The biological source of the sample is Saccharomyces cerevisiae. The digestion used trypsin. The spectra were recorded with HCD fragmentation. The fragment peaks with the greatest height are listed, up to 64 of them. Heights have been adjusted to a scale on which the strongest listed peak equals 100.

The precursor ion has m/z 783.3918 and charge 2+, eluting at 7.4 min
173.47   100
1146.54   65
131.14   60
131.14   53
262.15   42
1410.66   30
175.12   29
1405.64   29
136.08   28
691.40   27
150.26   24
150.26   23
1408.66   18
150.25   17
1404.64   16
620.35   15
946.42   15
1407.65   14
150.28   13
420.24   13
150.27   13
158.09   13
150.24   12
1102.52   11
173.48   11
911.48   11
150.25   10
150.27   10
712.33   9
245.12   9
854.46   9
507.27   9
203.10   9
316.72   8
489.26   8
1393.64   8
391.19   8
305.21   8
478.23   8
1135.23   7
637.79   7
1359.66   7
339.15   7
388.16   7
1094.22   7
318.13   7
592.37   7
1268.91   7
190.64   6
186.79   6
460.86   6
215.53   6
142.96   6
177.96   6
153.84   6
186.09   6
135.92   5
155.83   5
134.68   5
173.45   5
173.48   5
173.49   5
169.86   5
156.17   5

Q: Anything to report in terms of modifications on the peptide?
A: Modified: yes (an iTRAQ 8-plex tag on the N-terminus).

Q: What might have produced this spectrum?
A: (+304.21)-DSLAYGYTESR (confidence 99%)

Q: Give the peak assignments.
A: 1146.54 (y10), 262.15 (y2), 175.12 (y1), 136.08 (imm Y), 691.40 (b4), 620.35 (b3), 946.42 (y8), 420.24 (b1), 158.09 (y1-NH3), 911.48 (b6), 712.33 (y6), 245.12 (y2-NH3), 854.46 (b5), 507.27 (b2), 489.26 (b2-H2O), 391.19 (y3), 305.21 (whole tag), 318.13 (internal TES), 592.37 (a3)

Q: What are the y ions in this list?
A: y1, y2, y3, y6, y8 and y10.